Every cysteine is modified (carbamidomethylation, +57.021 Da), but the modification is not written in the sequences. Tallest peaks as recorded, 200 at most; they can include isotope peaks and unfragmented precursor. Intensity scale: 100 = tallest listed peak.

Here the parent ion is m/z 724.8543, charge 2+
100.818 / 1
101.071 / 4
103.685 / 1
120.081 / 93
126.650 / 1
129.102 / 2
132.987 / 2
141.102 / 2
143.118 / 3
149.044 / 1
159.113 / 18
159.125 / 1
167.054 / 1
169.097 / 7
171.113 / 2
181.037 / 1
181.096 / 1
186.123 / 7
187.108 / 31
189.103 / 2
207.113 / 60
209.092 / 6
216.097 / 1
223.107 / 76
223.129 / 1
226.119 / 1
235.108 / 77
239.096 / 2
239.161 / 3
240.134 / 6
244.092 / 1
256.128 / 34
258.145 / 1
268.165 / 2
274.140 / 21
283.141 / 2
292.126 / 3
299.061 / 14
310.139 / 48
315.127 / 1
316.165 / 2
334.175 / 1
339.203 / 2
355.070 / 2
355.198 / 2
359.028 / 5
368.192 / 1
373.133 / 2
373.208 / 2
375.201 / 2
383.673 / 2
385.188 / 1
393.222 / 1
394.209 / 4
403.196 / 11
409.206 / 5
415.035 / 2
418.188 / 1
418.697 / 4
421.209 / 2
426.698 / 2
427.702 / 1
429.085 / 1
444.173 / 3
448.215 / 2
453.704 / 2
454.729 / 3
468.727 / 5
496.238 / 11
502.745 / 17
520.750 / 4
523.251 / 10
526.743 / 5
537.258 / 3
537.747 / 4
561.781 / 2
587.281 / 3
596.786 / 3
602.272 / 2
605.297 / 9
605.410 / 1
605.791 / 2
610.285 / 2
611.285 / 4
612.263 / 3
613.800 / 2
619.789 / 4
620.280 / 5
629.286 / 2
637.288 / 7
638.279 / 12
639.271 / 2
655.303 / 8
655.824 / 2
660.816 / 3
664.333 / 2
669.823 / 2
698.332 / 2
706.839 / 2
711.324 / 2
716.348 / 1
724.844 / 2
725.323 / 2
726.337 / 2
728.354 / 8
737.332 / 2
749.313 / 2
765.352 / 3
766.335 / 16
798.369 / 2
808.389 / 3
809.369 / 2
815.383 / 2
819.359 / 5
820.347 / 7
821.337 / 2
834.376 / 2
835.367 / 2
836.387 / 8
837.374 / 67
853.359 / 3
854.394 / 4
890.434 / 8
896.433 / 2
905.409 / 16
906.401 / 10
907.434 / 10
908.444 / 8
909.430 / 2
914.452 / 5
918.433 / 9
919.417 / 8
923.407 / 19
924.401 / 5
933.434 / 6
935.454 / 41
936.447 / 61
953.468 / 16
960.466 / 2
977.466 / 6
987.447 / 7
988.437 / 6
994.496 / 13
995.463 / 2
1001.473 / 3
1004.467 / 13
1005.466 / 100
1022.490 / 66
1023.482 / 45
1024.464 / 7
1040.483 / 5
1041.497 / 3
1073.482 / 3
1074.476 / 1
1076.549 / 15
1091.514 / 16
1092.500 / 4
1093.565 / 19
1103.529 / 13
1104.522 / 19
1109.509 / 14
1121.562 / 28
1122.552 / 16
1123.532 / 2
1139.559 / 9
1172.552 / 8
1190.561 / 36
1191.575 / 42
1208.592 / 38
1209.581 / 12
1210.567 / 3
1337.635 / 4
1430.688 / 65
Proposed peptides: {"QPGKEDQAVSVSFG": 0.98}
Modifications: none
Calculated mass: 1447.6943 Da
Explained intensity: 56%
Bonds covered: 10 of 13
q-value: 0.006
Order taken from the database: K4-E5, Q7-A8, F13-G14
Peak identities: 120.081 [immonium F]; 235.108 [SF internal]; 223.107 [y2]; 837.374 [b8-NH3]; 1022.490 [b10-H2O]; 936.447 [b9-NH3]; 207.113 [SF-CO internal]; 310.139 [y3]; 935.454 [b9-H2O]; 1208.592 [b12-H2O]; 256.128 [SVS-H2O internal]; 187.108 [VS internal]; 1121.562 [b11-H2O]; 274.140 [SVS internal]; 159.113 [VS-CO internal]; 766.335 [b7-NH3]; 953.468 [b9]; 1122.552 [b11-NH3]; 638.279 [b6-NH3]; 496.238 [y5]; 523.251 [b5-NH3]; 1139.559 [b11]; 605.297 [b12-NH3++]; 836.387 [b8-H2O]; 655.303 [b6]; 186.123 [GK internal]; 637.288 [b6-H2O]; 169.097 [VS-H2O internal]; 240.134 [KE-H2O internal]; 209.092 [b2-NH3]; 468.727 [b9-NH3++]; 1040.483 [b10]; 409.206 [y4]; 394.209 [b4-NH3]; 854.394 [b8]; 101.071 [a1]; 418.697 [b8-H2O++]; 520.750 [b10++]; 765.352 [b7-H2O]; 143.118 [AV-CO internal]; 444.173 [EDQA internal]; 660.816 [y13++]; 292.126 [y3-H2O]; 561.781 [b11-NH3++]; 383.673 [b7-NH3++]; 171.113 [AV internal]; 316.165 [VSF-H2O internal]; 613.800 [b12++]; 421.209 [SVSF internal]; 283.141 [b3]; 909.430 [y9]; 373.208 [VSVS internal]; 373.133 [EDQ internal]; 393.222 [b4-H2O]; 258.145 [KE internal]; 315.127 [DQA internal]; 334.175 [VSF internal]; 226.119 [b2]; 244.092 [DQ internal]; 216.097 [DQ-CO internal]; 716.348 [precursor-NH3++]

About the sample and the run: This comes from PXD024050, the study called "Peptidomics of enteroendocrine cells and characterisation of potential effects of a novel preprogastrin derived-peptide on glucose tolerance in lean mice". The sample was obtained from Mus musculus. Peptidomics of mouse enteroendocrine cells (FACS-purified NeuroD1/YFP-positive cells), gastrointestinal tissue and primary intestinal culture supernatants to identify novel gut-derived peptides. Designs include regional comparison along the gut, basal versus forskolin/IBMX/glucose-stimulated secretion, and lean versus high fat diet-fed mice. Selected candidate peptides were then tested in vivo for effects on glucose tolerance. Sample preparation did not include digestion with a protease. The mass spectrometer used for acquisition was Q Exactive.